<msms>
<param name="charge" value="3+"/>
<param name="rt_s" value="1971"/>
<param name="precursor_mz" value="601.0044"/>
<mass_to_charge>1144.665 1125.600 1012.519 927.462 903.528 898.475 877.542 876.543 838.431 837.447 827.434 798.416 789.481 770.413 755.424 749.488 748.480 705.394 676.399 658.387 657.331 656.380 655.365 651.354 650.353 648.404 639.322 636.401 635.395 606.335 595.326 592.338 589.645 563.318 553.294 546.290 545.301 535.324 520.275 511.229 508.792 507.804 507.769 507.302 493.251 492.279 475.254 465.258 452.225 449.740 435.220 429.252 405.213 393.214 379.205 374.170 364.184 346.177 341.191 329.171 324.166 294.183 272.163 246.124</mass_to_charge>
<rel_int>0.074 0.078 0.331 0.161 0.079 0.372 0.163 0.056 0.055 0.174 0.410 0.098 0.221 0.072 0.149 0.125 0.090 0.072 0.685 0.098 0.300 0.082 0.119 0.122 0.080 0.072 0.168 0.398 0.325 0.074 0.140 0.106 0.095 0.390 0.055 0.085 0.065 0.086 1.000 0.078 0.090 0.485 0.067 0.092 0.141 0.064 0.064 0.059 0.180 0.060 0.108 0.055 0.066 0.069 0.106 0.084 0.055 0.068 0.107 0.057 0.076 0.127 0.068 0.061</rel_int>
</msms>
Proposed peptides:
* KYTVALLNAGLHPEFK (99%)
Formula: C85H133N21O22
Monoisotopic mass: 1799.9934 Da
Mass error: -1.1 ppm
Intensity explained: 61%
Bond coverage: 12 of 15
Order not fixed by the main ion series: K1-Y2, P13-E14, F15-K16
Marked peaks: 294.183 y2, 329.171 y5²⁺, 346.177 int. YTV-H2O, 364.184 int. YTV, 374.170 int. PEF, 379.205 int. AGLH, 393.214 b3, 405.213 y3-H2O, 435.220 int. YTVA, 449.740 y8²⁺, 475.254 b4-NH3, 492.279 b4, 511.229 int. HPEF, 520.275 y4, 535.324 a5, 545.301 b5-H2O, 546.290 b5-NH3, 563.318 b5, 595.326 prec-NH3³⁺, 639.322 y5-H2O, 648.404 a6, 655.365 y12²⁺, 657.331 y5, 658.387 b6-H2O, 676.399 b6, 755.424 y14²⁺, 770.413 y6, 789.481 b7, 827.434 y7, 898.475 y8, 903.528 b8, 1012.519 y9, 1125.600 y10, 1144.665 b11

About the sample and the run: The sample originates from Flavobacterium sp. F52. Recorded for this sample: strain: DSM2064 (UW101); material: whole cells; medium: minimal A medium with glucose. The enzyme used for digestion was trypsin. MS used: Orbitrap Fusion.